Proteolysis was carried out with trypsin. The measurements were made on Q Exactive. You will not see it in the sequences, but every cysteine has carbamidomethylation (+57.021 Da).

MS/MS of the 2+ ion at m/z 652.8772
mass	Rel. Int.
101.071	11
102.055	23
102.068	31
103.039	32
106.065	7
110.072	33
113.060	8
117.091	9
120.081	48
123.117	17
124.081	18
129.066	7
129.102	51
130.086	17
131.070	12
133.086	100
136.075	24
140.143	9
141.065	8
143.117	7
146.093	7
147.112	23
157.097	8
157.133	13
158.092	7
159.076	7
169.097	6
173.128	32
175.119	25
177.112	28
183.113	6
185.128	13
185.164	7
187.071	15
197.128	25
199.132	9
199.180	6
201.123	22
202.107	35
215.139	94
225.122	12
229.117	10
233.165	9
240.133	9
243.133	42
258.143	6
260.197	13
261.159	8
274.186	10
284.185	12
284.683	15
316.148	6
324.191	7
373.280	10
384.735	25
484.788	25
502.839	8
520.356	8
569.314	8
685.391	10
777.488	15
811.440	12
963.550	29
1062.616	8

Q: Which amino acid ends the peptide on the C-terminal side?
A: K, lysine.

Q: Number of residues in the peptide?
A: The peptide is 12 residues long.

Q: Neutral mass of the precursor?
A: Mass (neutral) 1303.740 Da, computed as (m/z − 1.00728) × 2.

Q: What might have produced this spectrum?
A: ELVGEGSLFLLK
Match confidence: very strong, 99%

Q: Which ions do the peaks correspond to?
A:
147.112 → y(1)
260.197 → y(2)
373.280 → y(3)
777.488 → y(7)
963.550 → y(9)
1062.616 → y(10)
243.133 → b(2)
129.102 → y(1)-H2O
130.086 → y(1)-NH3
225.122 → b(2)-H2O
324.191 → b(3)-H2O
102.055 → a(1)
215.139 → a(2)
240.133 → GSL-H2O internal
258.143 → GSL internal
120.081 → imm F

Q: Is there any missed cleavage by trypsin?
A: Missed cleavages: none.

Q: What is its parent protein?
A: LexA repressor (lexA, A0QVY5), residues 151 to 162.

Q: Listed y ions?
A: y1, y2, y3, y7, y9 and y10.